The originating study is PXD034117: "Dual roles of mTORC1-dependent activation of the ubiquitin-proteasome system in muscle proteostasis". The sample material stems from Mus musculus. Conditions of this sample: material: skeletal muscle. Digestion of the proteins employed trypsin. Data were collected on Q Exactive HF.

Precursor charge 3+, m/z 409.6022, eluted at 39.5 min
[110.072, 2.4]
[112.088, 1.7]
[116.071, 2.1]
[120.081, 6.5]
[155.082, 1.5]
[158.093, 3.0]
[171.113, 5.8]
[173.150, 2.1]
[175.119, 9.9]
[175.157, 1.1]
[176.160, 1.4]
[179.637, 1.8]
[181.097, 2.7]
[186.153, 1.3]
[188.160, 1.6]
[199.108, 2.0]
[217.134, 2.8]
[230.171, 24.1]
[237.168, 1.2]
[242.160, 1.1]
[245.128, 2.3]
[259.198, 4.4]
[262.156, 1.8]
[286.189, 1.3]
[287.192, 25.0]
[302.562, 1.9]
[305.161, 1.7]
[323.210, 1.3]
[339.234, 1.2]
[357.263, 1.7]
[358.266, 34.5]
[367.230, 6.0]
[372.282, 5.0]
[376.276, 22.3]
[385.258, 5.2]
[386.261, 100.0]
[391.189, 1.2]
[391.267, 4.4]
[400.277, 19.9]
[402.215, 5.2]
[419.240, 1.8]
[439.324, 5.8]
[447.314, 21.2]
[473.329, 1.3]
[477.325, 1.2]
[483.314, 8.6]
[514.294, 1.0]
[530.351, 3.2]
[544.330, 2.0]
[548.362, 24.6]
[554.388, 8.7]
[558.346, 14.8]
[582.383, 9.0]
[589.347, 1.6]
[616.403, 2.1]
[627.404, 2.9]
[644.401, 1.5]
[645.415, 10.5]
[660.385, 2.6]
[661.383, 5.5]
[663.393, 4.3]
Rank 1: [TMT6plex]-GVPVPTAK[TMT6plex]
Probability: 99%
Modified residues: a TMT 6/10/11-plex tag on the N-terminus and a TMT 6/10/11-plex tag on K8
Calculated mass: 1225.7800 Da
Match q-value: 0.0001
From protein: Titin (Ttn, A2ASS6)
Protein positions: 19325-19332
Measured neutral mass: 1225.785 Da
Peak identities:
171.113,int PT-CO
181.097,int PT-H2O
199.108,int PT
230.171,whole tag
259.198,a1+
287.192,b1+
323.210,y4++
358.266,a2+
376.276,y1+
386.261,b2+
447.314,y2+
483.314,b3+
530.351,y3-H2O+
548.362,y3+
554.388,a4+
582.383,b4+
627.404,y4-H2O+
645.415,y4+